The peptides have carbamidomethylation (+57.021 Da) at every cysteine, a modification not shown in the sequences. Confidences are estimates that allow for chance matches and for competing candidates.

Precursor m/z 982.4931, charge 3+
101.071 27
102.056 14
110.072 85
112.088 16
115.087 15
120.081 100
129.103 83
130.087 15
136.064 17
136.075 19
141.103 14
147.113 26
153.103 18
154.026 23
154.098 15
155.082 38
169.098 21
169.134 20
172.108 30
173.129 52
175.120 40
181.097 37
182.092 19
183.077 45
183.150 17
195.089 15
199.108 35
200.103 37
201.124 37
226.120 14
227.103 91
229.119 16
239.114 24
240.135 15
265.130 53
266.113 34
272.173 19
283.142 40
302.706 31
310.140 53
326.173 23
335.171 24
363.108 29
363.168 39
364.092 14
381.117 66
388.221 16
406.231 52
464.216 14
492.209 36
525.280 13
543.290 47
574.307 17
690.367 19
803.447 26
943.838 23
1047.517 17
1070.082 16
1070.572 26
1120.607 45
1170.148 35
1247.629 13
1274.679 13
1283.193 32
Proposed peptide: QAT[+79.9663]PEVTTVERPLPVSLEDLFHGTTK
Reliability: 90%
Modified residues: phosphorylation on T3
Elemental formula: C127H206N33O45P
Calculated mass: 2944.4583 Da
Precursor error: -0.3 ppm
Intensity explained: 64%
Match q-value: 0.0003
Protein match: SIS1 (NCU03732, Q1K7X6)
Location: 191-216
Observed mass: 2944.457 Da
Order not fixed by the main ion series: Q1-A2, P4-E5, T8-V15, S16-L17, E18-D19, G23-T25
What each peak is: 101.071: a1 | 102.056: immonium E | 110.072: immonium H | 112.088: immonium R-NH3 | 120.081: immonium F | 129.103: y1-H2O | 130.087: y1-NH3 | 147.113: y1 | 172.108: a2 | 173.129: int. VT-CO | 182.092: b2-H2O | 183.077: b2-NH3 | 195.089: int. HG | 199.108: int. PE-CO | 200.103: b2 | 201.124: int. VT | 227.103: int. PE | 229.119: int. EV | 283.142: b3-H3PO4 | 326.173: int. PEV | 363.108: b3-H2O | 364.092: b3-NH3 | 381.117: b3 | 388.221: y4-H2O | 406.231: y4 | 525.280: y5-H2O | 543.290: y5 | 690.367: y6 | 803.447: y7 | 1047.517: y9 | 1070.082: y19++ | 1120.607: y20++ | 1170.148: y21++ | 1247.629: y11 | 1274.679: y23-NH3++ | 1283.193: y23++

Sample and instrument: Biological source: Neurospora crassa. Recorded for this sample: strain: FGSC 2489; genotype: wild type; medium: Vogel's salts, pre-grown on 2% sucrose; treatment: D-glucose; dose: 2 mM; time: 2 minute; extract: IMAC phosphopeptide enrichment. The digestion used trypsin. The mass spectrometer was Q Exactive.